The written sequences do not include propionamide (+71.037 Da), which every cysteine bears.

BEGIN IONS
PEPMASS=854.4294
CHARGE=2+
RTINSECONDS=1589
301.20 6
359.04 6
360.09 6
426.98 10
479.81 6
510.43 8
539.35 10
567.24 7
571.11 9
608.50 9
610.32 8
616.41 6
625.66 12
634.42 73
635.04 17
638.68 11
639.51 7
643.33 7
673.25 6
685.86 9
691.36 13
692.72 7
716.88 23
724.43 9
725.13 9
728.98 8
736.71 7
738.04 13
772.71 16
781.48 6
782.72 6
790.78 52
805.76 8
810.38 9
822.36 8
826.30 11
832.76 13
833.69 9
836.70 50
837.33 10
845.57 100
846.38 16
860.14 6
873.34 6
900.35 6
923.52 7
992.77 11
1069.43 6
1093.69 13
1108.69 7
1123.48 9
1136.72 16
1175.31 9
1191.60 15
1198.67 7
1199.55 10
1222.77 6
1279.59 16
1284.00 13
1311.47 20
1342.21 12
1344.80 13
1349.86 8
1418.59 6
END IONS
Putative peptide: [-17.0265]-QITDESKRQEIYSK [98%]
PTMs: cyclisation to pyroglutamate on the N-terminus
Molecular formula: C73H118N20O27
Calculated mass: 1706.8475 Da
Precursor mass error: -1.9 ppm
Cleavages seen: 6 of 13
Observed mass: 1706.844 Da
Fragment ions: y4 (510.43), y10++ (634.42), b12++ (738.04), b13++ (781.48), precursor-H2O++ (845.57), b9 (1069.43), b10 (1198.67), b11 (1311.47)

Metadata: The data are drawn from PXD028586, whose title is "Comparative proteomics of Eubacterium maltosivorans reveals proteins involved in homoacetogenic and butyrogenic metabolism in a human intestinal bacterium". The specimen is from Eubacterium maltosivorans. Experimental condition: material: cells; time: late exponential phase. Protease for the digest: trypsin. Tandem mass spectra were obtained on LTQ Orbitrap by means of CID fragmentation. The fragment scans are low resolution (about ±0.5 m/z).